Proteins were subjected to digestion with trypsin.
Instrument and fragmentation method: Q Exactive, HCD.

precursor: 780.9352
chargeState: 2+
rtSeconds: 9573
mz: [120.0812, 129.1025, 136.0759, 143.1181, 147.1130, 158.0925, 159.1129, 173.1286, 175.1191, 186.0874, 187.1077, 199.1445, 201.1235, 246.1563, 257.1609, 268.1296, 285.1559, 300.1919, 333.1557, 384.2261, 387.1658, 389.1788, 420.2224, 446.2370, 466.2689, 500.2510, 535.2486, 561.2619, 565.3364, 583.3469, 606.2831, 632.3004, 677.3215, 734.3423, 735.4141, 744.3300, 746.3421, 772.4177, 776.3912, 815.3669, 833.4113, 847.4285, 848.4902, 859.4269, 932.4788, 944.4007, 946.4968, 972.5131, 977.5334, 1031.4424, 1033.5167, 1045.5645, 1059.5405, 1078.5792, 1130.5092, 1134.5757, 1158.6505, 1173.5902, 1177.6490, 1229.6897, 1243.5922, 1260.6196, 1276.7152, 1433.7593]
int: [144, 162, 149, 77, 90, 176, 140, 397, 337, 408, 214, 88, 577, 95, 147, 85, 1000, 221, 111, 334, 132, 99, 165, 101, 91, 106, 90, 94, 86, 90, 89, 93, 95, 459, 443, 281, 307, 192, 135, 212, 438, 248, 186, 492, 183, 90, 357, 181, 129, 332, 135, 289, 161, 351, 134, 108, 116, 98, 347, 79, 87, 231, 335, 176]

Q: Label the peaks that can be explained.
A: 147.1130 (y1 +K), 848.4902 (y7), 977.5334 (y8 +E), 1078.5792 (y9 +T), 1177.6490 (y10 +V), 1276.7152 (y11 +V), 186.0874 (b2 +NA), 285.1559 (b3 +V), 384.2261 (b4 +V), 129.1025 (y1-H2O), 268.1296 (b3-NH3), 466.2689 (b5-NH3), 158.0925 (a2), 257.1609 (a3), 772.4177 (precursor-NH3^2), 136.0759 (imm(Y))

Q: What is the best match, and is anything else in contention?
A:
1) NAVVVTELPYQLSK (prob. 0.99)
Likely interfering peptide: SIVSNSIINADAEAR/2 at m/z 780.41, with 175.1191 (y1), 201.1235 (b2), 246.1563 (y2), 300.1919 (b3), 446.2370 (y4), 561.2619 (y5), 632.3004 (y6), 746.3421 (y7), 859.4269 (y8), 972.5131 (y9), 1059.5405 (y10), 1173.5902 (y11), 1260.6196 (y12)